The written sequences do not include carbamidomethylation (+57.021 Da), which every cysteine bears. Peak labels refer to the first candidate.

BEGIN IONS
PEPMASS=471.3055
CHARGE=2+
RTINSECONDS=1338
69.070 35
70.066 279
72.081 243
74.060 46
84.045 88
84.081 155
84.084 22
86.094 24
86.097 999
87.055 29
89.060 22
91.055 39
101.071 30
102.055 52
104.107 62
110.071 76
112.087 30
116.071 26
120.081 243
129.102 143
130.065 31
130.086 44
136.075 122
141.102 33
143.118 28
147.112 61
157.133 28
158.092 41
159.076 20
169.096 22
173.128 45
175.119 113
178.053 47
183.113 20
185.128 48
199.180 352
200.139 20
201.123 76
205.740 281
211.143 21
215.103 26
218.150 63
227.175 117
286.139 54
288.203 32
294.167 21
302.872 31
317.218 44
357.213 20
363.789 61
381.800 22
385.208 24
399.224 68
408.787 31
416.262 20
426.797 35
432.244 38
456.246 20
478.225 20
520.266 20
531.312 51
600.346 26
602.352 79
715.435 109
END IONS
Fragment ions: 147.11 y1; 218.15 y2; 317.22 y3; 432.24 y4; 531.31 y5; 602.35 y6; 715.44 y7; 227.18 b2; 129.10 y1-18; 130.09 y1-17; 200.14 y2-18; 201.12 y2-17; 199.18 a2; 157.13 int(IA-28); 185.13 int(IA); 215.10 int(VD); 286.14 int(AVD); 385.21 int(AVDV); 399.22 int(IAVD); 72.08 immonium V; 84.08 immonium K-17; 86.10 immonium L/I
ID: LIIAVDVAK
Confidence in the match: confident, 99%
Share of listed intensity explained: 55%
Bond coverage: 7 of 8
Order not fixed by the main ion series: none

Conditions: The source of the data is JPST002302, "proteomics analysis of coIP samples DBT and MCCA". The sample comes from Mus musculus. Recorded for this sample: genotype: wild type; treatment: IgG control pull-down. The digesting enzyme was trypsin. Precursors were fragmented using HCD; instrument: Q Exactive.